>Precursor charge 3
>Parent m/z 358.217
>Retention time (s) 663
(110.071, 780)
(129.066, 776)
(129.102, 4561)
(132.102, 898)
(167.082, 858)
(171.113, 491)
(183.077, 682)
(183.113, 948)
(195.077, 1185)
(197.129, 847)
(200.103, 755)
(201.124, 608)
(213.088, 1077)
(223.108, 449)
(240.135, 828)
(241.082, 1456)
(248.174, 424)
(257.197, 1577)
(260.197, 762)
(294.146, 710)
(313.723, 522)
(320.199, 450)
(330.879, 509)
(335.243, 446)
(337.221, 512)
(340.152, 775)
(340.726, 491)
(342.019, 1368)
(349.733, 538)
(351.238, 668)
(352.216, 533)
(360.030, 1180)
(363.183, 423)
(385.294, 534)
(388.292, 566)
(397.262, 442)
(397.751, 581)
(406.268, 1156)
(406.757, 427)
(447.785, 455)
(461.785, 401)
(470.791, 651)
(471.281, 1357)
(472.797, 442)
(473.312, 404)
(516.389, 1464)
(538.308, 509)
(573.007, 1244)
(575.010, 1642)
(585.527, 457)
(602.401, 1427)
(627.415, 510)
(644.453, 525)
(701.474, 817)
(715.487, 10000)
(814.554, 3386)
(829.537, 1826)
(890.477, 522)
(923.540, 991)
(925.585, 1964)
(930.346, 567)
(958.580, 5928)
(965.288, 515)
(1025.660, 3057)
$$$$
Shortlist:
  EEVAQKKKI (99%)
PTMs: none
Elemental formula: C47H85N13O15
Calculated monoisotopic mass: 1071.6288 Da
Explained intensity: 36%
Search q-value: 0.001
From protein: Large ribosomal subunit protein uL22 (RPL17, P18621)
Protein positions: 162-170
Taxon: Homo sapiens
Precursor neutral mass: 1071.629 Da
Residues the ladder does not order: none
Labelled peaks: y6 (715.487), y7 (814.554), y8-H2O (925.585), y4 (516.389), b2-H2O (241.082), b8^2 (471.281), b8-H2O (923.540), y1 (132.102), b3-H2O (340.152), y2 (260.197), y3 (388.292), y6-NH3^2 (349.733), internal KKK (385.294), precursor-H2O^3 (352.216), y5 (644.453), y5-NH3 (627.415)

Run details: Origin (species): Homo sapiens. No digest: the peptides were measured without adding a protease. MS used: Orbitrap Ascend.